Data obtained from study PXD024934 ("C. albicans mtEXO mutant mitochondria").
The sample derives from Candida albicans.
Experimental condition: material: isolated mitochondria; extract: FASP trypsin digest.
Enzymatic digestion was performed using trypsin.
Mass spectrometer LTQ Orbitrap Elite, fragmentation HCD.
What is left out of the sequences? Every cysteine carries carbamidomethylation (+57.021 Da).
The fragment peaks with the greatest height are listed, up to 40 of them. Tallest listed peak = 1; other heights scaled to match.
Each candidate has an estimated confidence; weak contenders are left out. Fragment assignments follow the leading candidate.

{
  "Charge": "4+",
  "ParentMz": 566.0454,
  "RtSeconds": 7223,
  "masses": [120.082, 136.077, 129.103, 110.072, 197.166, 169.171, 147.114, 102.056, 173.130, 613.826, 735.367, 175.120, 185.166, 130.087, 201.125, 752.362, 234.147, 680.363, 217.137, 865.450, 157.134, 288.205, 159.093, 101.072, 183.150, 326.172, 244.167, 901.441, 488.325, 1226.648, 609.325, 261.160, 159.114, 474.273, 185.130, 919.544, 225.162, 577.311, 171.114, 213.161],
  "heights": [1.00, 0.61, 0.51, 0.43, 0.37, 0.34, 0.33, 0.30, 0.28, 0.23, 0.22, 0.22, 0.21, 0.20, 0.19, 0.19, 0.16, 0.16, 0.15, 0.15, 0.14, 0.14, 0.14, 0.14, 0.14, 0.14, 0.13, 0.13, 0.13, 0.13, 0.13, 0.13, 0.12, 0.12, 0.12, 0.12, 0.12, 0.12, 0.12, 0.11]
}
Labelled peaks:
175.120  y1 +R
288.205  y2 +L
474.273  y4 +GE
752.362  y6 +YD
865.450  y7 +I
488.325  b4
102.056  immonium E
110.072  immonium H
120.082  immonium F
136.077  immonium Y
Best hit: KVLFLEDDDIAHIYDGELR (0.90)
Precursor error: +6.6 ppm
Matched intensity: 37%
Bonds covered: 6 of 18
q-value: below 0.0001
From protein: Glutamine--fructose-6-phosphate aminotransferase [isomerizing] (GFA1, P53704)
Residues: 301-319
Species: Candida albicans
Order not shown by the fragments: K1-F4, L5-H12, Y14-D15, G16-E17